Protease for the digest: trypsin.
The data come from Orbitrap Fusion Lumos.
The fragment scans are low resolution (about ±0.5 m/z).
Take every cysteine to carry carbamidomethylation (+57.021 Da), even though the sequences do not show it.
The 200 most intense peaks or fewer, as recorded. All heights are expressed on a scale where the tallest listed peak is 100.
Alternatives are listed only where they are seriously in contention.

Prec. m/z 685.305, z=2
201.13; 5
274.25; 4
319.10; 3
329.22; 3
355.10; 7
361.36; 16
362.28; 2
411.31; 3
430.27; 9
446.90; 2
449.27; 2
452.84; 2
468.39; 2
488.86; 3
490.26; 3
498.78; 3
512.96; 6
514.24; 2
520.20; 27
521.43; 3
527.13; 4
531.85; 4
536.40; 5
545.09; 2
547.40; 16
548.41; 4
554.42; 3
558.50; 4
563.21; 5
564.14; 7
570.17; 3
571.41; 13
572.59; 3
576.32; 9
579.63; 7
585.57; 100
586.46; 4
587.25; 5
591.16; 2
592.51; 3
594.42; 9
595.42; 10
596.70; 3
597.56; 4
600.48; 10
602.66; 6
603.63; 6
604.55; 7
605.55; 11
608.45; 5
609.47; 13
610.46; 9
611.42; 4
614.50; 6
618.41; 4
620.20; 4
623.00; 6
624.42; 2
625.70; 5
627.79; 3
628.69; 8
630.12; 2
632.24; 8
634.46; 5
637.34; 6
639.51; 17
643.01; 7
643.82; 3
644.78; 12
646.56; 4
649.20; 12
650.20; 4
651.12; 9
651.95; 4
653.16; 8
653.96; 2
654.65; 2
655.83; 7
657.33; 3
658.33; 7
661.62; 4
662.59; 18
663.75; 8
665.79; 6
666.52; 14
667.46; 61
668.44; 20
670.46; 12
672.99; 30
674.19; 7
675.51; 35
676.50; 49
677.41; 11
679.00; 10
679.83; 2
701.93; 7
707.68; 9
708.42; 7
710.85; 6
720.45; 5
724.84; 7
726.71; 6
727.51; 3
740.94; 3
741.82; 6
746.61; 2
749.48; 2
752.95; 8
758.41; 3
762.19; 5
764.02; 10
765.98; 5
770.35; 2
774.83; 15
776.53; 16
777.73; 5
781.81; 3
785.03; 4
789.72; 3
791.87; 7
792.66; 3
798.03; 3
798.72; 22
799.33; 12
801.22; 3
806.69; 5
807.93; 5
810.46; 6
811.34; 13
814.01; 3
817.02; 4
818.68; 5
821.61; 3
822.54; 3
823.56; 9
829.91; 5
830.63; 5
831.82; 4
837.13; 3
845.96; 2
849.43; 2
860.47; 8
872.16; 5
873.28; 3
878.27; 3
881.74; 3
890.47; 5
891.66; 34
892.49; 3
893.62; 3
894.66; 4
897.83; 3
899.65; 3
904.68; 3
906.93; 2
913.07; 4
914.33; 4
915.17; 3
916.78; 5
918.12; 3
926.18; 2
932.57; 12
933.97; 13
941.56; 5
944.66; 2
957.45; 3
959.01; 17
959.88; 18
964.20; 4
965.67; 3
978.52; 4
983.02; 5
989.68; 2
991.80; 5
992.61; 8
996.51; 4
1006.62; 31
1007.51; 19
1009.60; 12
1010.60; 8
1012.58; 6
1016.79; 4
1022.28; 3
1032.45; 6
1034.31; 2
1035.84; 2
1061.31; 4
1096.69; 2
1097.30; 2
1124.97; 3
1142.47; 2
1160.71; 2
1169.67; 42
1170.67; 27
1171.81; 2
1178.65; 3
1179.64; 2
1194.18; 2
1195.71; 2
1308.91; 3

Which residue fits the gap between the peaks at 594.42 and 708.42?
The difference is 114.00, which corresponds to asparagine (N), residue mass 114.04.

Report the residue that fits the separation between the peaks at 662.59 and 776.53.
A difference of 113.94 is observed; it matches asparagine (N), residue mass 114.04.

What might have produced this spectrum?
SLYDDNDWSVR (almost certain, 99%)

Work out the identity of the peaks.
361.36 y3, 547.40 y4, 662.59 y5, 776.53 y6, 891.66 y7, 1006.62 y8, 1169.67 y9, 585.57 y9++, 594.42 b5, 708.42 b6, 823.56 b7, 1009.60 b8, 1195.71 b10, 1178.65 b10-NH3, 576.32 b5-H2O or y9-H2O++, 676.50 p-H2O++, 362.28 y3 isotope, 548.41 y4 isotope, 663.75 y5 isotope, 892.49 y7 isotope, 1007.51 y8 isotope, 1010.60 b8 isotope, 1170.67 y9 isotope, 1179.64 b10-NH3 isotope

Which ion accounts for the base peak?
Identity of m/z 585.57: y9++ - the last 9 residues (YDDNDWSVR), charge 2+.

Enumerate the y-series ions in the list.
y3, y4, y5, y6, y7, y8 and y9.